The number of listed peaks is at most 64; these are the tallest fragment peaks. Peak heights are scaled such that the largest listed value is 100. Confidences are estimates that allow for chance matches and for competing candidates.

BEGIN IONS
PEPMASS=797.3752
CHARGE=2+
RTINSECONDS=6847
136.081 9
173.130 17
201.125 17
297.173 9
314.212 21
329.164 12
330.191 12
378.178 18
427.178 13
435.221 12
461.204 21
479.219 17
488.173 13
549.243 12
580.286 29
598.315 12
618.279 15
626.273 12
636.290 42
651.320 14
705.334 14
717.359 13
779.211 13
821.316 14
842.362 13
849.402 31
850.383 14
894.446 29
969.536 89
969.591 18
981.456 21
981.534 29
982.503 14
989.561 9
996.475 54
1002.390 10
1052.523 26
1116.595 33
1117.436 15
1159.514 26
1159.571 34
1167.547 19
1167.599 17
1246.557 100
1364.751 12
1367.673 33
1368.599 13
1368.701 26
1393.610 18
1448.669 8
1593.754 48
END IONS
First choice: SLFSYFNVSGDTEK - almost certain
Modified residues: none | Mass error: -0.0 ppm | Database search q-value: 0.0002 | Observed mass: 1592.736 Da
Peak assignments: a2 173.130; b2 201.125; b4 435.221; y5 549.243; b5-H2O 580.286; y6-H2O 618.279; y6 636.290; b7-NH3 842.362; y8 849.402; y9 996.475; y10 1159.514; y11 1246.557; y12 1393.610

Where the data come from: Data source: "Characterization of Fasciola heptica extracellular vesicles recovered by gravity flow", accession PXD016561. The sample material stems from Fasciola hepatica. Sample details: material: extracellular vesicles from excretory-secretory products; time: adult stage, 5 h culture; extract: gravity flow dialysis isolation. Protease for the digest: trypsin.